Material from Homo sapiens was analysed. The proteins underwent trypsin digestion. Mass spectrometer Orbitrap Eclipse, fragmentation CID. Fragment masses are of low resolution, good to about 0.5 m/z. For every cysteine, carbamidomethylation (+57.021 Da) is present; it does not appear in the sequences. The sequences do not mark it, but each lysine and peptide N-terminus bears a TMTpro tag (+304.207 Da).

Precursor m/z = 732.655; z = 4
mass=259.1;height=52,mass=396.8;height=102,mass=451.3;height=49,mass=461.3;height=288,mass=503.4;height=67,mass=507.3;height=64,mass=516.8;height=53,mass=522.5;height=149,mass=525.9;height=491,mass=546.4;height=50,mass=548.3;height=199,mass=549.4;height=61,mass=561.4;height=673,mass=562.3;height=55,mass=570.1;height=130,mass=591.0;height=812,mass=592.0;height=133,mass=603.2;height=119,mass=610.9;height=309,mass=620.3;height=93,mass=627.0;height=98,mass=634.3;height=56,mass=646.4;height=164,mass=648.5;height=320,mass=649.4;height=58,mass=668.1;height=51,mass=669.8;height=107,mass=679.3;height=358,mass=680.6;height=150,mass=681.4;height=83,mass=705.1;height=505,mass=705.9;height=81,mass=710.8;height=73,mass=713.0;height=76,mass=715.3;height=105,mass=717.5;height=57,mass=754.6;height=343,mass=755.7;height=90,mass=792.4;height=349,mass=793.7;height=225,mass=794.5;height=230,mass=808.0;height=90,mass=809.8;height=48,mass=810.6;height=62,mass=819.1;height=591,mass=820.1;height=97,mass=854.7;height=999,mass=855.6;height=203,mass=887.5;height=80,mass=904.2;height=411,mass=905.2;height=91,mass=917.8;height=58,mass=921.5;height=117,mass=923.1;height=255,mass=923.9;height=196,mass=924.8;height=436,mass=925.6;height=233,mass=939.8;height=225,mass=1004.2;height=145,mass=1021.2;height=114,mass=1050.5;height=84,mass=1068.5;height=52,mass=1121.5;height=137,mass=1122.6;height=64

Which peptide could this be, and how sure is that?
SDTALEEAVAEVLDHRPIEPK
Probability correct: 99%

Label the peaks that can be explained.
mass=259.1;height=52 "?",mass=396.8;height=102 "?",mass=451.3;height=49 "y1",mass=461.3;height=288 "?",mass=503.4;height=67 "y10^3",mass=507.3;height=64 "b2",mass=516.8;height=53 "?",mass=522.5;height=149 "y6^2",mass=525.9;height=491 "b7^2",mass=546.4;height=50 "y11^3",mass=548.3;height=199 "y2",mass=549.4;height=61 "y2 iso1",mass=561.4;height=673 "?",mass=562.3;height=55 "?",mass=570.1;height=130 "y12^3",mass=591.0;height=812 "y7^2",mass=592.0;height=133 "?",mass=603.2;height=119 "y13^3",mass=610.9;height=309 "b9^2",mass=620.3;height=93 "?",mass=627.0;height=98 "y14^3",mass=634.3;height=56 "?",mass=646.4;height=164 "b10^2",mass=648.5;height=320 "y8^2",mass=649.4;height=58 "?",mass=668.1;height=51 "?",mass=669.8;height=107 "y15^3",mass=679.3;height=358 "b4",mass=680.6;height=150 "?",mass=681.4;height=83 "?",mass=705.1;height=505 "y9^2",mass=705.9;height=81 "?",mass=710.8;height=73 "b11^2",mass=713.0;height=76 "y16^3",mass=715.3;height=105 "?",mass=717.5;height=57 "?",mass=754.6;height=343 "y10^2",mass=755.7;height=90 "?",mass=792.4;height=349 "b5",mass=793.7;height=225 "?",mass=794.5;height=230 "?",mass=808.0;height=90 "y19^3 or b13-18^2",mass=809.8;height=48 "?",mass=810.6;height=62 "?",mass=819.1;height=591 "y11^2",mass=820.1;height=97 "?",mass=854.7;height=999 "y12^2",mass=855.6;height=203 "?",mass=887.5;height=80 "y5",mass=904.2;height=411 "y13^2",mass=905.2;height=91 "?",mass=917.8;height=58 "?",mass=921.5;height=117 "b6",mass=923.1;height=255 "?",mass=923.9;height=196 "?",mass=924.8;height=436 "?",mass=925.6;height=233 "?",mass=939.8;height=225 "y14^2",mass=1004.2;height=145 "y15^2",mass=1021.2;height=114 "b16^2",mass=1050.5;height=84 "b7",mass=1068.5;height=52 "y16^2",mass=1121.5;height=137 "b8",mass=1122.6;height=64 "b8 iso1"

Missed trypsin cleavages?
No, none.

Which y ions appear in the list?
y1, y2, y5, y6, y7, y8, y9, y10, y11, y12, y13, y14, y15 and y16.